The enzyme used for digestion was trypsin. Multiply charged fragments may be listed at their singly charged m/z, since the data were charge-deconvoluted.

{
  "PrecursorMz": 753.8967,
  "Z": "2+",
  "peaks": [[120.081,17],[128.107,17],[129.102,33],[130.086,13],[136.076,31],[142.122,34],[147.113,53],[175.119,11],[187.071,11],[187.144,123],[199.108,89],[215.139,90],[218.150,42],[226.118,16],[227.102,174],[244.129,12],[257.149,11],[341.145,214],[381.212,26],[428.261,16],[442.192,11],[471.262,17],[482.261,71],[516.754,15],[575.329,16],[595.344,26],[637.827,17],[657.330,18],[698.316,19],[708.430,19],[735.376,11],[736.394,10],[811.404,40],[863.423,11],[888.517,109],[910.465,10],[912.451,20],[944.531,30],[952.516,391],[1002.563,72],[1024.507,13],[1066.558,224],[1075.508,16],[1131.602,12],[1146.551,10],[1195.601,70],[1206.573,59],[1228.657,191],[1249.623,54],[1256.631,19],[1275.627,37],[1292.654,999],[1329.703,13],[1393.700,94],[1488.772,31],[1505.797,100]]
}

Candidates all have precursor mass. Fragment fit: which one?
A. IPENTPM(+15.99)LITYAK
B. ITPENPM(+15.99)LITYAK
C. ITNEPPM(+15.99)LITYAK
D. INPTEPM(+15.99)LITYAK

(B)

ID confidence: high, 99%
Annotated peaks:
ion	m/z
y11	1292.654
y8	952.516
y9	1066.558
int PEN	341.145
y11-CH4SO	1228.657
int PE	227.102
a2	187.144
y8-CH4SO	888.517
y12	1393.700
b2	215.139
int TP	199.108
y9-CH4SO	1002.563
y4	482.261
y10	1195.601
y1	147.113
y2	218.150
y11-NH3	1275.627
y1-H2O	129.102
Imm-Y	136.076
y5	595.344
y3	381.212
b8	912.451
y6	708.430
int PENPM(+15.99)L	698.316
int PM(+15.99)LI	471.262
y11-H2O++	637.827
y1-NH3	130.086
y12-CH4SO	1329.703
y10-CH4SO	1131.602
int PM(+15.99)LITY	735.376
int TPEN	442.192